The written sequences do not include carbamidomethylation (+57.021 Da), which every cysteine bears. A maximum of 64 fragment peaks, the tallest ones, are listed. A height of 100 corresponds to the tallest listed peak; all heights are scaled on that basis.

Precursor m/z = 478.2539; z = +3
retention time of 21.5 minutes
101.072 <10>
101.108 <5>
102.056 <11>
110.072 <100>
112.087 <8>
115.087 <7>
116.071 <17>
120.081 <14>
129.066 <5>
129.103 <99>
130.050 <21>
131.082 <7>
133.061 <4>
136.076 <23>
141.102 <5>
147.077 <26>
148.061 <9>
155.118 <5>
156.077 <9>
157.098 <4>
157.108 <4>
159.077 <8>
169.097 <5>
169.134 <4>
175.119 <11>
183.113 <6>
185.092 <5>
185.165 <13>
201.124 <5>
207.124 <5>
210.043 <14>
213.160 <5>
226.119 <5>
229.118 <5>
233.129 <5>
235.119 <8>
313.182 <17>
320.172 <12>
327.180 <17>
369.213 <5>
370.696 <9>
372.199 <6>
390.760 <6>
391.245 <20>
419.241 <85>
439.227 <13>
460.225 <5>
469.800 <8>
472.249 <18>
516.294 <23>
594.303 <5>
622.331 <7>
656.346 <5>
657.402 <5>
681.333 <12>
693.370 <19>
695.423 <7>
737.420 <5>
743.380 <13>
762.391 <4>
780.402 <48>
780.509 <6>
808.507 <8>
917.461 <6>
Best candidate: RYVPHSAGRYQV
Certainty: 0.99
Could also be: n/a
Calculated monoisotopic mass: 1431.7371 Da | Precursor error: +1.9 ppm | Neutral mass: 1431.740 Da | Residues whose order the peaks leave open: R1-Y2, G8-Y10, Q11-V12
Peak assignments:
101.072 <10> Q immonium
101.108 <5> unassigned
102.056 <11> unassigned
110.072 <100> H immonium
112.087 <8> R-17 immonium
115.087 <7> unassigned
116.071 <17> unassigned
120.081 <14> unassigned
129.066 <5> internal AG
129.103 <99> unassigned
130.050 <21> unassigned
131.082 <7> internal SA-28
133.061 <4> unassigned
136.076 <23> Y immonium
141.102 <5> unassigned
147.077 <26> unassigned
148.061 <9> unassigned
155.118 <5> unassigned
156.077 <9> unassigned
157.098 <4> unassigned
157.108 <4> unassigned
159.077 <8> internal SA
169.097 <5> unassigned
169.134 <4> unassigned
175.119 <11> unassigned
183.113 <6> unassigned
185.092 <5> unassigned
185.165 <13> unassigned
201.124 <5> unassigned
207.124 <5> internal PH-28
210.043 <14> unassigned
213.160 <5> unassigned
226.119 <5> unassigned
229.118 <5> y2-17
233.129 <5> unassigned
235.119 <8> internal PH
313.182 <17> unassigned
320.172 <12> b2
327.180 <17> b5^2
369.213 <5> unassigned
370.696 <9> b6^2
372.199 <6> internal SAGR
390.760 <6> unassigned
391.245 <20> a3
419.241 <85> b3
439.227 <13> unassigned
460.225 <5> unassigned
469.800 <8> unassigned
472.249 <18> precursor-18^3
516.294 <23> b4
594.303 <5> b10^2
622.331 <7> y5
656.346 <5> unassigned
657.402 <5> unassigned
681.333 <12> unassigned
693.370 <19> y6
695.423 <7> unassigned
737.420 <5> unassigned
743.380 <13> unassigned
762.391 <4> y7-18
780.402 <48> y7
780.509 <6> unassigned
808.507 <8> unassigned
917.461 <6> y8

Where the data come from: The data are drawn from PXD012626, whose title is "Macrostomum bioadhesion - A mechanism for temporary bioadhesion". The sample comes from Macrostomum lignano. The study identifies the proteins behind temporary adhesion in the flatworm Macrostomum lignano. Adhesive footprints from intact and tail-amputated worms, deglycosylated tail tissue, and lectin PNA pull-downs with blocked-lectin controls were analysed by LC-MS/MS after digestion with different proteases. Conditions of this sample: strain: DV1; material: tail tissue; extract: deglycosylated. The protease here was Lys-N. These are HCD spectra acquired on Q Exactive.